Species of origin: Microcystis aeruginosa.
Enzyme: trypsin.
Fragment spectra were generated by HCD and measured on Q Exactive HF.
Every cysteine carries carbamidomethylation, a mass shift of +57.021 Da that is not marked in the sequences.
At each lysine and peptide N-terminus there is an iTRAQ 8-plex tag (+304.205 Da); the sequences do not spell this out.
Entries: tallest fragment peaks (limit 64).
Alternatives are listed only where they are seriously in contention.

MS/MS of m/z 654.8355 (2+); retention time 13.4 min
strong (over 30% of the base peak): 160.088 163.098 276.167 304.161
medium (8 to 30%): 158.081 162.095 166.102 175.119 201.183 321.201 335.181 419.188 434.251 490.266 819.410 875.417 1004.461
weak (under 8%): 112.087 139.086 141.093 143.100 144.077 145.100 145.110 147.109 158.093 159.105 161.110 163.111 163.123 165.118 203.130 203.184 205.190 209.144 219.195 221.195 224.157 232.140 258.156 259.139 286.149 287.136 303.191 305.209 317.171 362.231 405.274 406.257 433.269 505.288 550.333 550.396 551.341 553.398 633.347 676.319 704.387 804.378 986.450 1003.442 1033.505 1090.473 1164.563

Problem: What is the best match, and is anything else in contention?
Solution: EAQADVDTR [0.99]

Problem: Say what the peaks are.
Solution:
y2	276.167
y1	175.119
b1	434.251
b5	819.410
y4	490.266
y8	875.417
b2	505.288
b7	1033.505
y2-NH3	259.139
b3	633.347
y1-NH3	158.093
immonium R-NH3	112.087
y2-H2O	258.156
intact tag	305.209
b4	704.387
y6	676.319
y7	804.378
a1	406.257